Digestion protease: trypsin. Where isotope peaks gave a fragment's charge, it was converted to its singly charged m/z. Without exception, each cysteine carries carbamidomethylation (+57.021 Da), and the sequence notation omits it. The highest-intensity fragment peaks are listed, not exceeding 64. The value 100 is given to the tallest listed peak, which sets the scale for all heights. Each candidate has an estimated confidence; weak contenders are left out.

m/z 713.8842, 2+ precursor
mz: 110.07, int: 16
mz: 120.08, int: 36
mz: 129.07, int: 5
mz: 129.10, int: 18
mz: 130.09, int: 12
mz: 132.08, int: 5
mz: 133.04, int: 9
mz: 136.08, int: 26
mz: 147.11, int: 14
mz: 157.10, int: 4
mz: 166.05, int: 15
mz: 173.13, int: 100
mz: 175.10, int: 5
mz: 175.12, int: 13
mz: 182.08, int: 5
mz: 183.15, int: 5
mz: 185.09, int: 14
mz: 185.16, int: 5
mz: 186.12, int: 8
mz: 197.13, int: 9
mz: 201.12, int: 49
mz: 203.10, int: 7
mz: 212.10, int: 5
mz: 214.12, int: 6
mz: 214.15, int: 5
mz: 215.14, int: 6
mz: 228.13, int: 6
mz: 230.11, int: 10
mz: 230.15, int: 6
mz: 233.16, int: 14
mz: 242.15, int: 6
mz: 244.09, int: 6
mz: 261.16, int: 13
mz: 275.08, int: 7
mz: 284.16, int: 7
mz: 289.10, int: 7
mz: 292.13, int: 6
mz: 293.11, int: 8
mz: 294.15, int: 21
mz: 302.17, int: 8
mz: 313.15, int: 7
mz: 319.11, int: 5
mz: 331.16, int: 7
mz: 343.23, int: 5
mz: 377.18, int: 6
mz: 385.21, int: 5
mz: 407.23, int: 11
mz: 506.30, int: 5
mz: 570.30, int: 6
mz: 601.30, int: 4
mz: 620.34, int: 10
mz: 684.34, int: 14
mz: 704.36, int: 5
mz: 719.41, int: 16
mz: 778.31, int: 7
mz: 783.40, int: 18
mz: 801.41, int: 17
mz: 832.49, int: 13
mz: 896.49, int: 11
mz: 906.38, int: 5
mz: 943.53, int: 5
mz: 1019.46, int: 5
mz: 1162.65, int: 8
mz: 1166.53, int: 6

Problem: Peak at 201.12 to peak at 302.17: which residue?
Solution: Delta = 101.05; match: threonine (T) (residue mass 101.05).

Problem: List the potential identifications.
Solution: TVTTQIVNYLM[+15.9949]K
Probability correct: 0.99

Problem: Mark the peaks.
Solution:
y1 147.11
y2 294.15
y3 407.23
y4 570.30
y5 684.34
y6 783.40
y7 896.49
b2 201.12
b3 302.17
y1-H2O 129.10
y1-NH3 130.09
y2-CH4SO 230.15
y3-CH4SO 343.23
y4-CH4SO 506.30
y5-CH4SO 620.34
y6-CH4SO 719.41
y7-CH4SO 832.49
y10-CH4SO 1162.65
b3-H2O 284.16
b4-H2O 385.21
a2 173.13
TT-H2O internal 185.09
VN-CO internal 186.12
TT internal 203.10
TQ-H2O internal 212.10
VN internal 214.12
QI-CO internal 214.15
TQ internal 230.11
QI internal 242.15
TTQ-H2O internal 313.15
TTQ internal 331.16
VNY internal 377.18
immonium Y 136.08

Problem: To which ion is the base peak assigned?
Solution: m/z 173.13 is a2: the first 2 residues (TV), charge 1+, minus CO.